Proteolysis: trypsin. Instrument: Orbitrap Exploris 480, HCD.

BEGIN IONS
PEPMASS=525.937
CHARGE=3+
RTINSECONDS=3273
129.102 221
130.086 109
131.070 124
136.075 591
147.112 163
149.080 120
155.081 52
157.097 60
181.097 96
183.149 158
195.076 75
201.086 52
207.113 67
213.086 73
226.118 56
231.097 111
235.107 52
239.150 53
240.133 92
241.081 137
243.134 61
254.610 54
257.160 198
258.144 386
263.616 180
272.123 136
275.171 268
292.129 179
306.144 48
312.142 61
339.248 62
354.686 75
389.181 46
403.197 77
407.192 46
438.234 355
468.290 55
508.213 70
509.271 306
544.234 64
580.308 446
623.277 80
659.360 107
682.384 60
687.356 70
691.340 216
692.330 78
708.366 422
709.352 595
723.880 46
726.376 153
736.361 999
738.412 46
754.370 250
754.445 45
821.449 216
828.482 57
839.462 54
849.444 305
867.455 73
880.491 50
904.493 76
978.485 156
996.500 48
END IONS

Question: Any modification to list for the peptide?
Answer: No, there is none to report.

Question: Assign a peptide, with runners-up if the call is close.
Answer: EEERPLIEAAYQK
Probability: 99%

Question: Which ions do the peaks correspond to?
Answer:
y1-H2O	129.102
y1-NH3	130.086
imm Y	136.075
y1	147.112
internal EA	201.086
internal AY-CO	207.113
a2	231.097
internal AY	235.107
b2-H2O	241.081
internal IE	243.134
y2-H2O	257.160
y2-NH3	258.144
b4-H2O²⁺	263.616
internal EAA	272.123
y2	275.171
internal YQ	292.129
internal AAY	306.144
b5-H2O²⁺	312.142
y3	438.234
y4	509.271
b4	544.234
y5	580.308
b5-H2O	623.277
y11²⁺	659.360
y6-H2O	691.340
y6-NH3	692.330
y6	709.352
y12²⁺	723.880
a6	726.376
b6-H2O	736.361
b6	754.370
a7	839.462
b7-H2O	849.444
b7	867.455
b8-H2O	978.485
b8	996.500